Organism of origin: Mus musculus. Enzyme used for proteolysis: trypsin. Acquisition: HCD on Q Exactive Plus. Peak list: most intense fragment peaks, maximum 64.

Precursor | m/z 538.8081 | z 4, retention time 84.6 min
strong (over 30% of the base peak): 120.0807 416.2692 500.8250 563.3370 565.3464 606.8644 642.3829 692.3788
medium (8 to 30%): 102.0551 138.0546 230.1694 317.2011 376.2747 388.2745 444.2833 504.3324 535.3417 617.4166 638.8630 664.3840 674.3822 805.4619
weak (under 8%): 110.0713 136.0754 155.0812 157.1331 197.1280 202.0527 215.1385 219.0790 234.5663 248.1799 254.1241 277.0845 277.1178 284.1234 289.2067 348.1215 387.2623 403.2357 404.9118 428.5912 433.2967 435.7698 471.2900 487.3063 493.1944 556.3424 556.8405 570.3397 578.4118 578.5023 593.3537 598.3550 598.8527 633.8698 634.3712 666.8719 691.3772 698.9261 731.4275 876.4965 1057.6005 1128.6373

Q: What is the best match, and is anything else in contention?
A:
  [TMT6plex]-SVFEIAM[Oxidation]ELNRLQK[TMT6plex] | very strong, 99%

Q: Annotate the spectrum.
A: 376.2747 [y1] | 504.3324 [y2] | 617.4166 [y3] | 387.2623 [y4^2] | 444.2833 [y5^2] | 500.8250 [y6^2] | 565.3464 [y7^2] | 638.8630 [y8^2] | 674.3822 [y9^2] | 317.2011 [b1] | 416.2692 [b2] | 563.3370 [b3] | 692.3788 [b4] | 805.4619 [b5] | 876.4965 [b6] | 487.3063 [y2-NH3] | 435.7698 [y5-NH3^2] | 556.3424 [y7-H2O^2] | 606.8644 [y8-CH4SO^2] | 642.3829 [y9-CH4SO^2] | 289.2067 [a1] | 388.2745 [a2] | 535.3417 [a3] | 664.3840 [a4] | 219.0790 [internal AM[Oxidation]] | 277.0845 [internal M[Oxidation]E] | 277.1178 [internal FE] | 348.1215 [internal AM[Oxidation]E] | 102.0551 [imm. E] | 120.0807 [imm. F] | 230.1694 [intact tag] | 556.8405 [y7-H2O^2+i]

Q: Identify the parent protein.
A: Lipoamide acyltransferase component of branched-chain alpha-keto acid dehydrogenase complex, mitochondrial (Dbt, P53395), residues 366 to 379.

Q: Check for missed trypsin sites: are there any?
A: 1, located after R11.

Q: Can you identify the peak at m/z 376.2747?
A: That peak, m/z 376.2747, is y1: the last residue (K), charge 1+.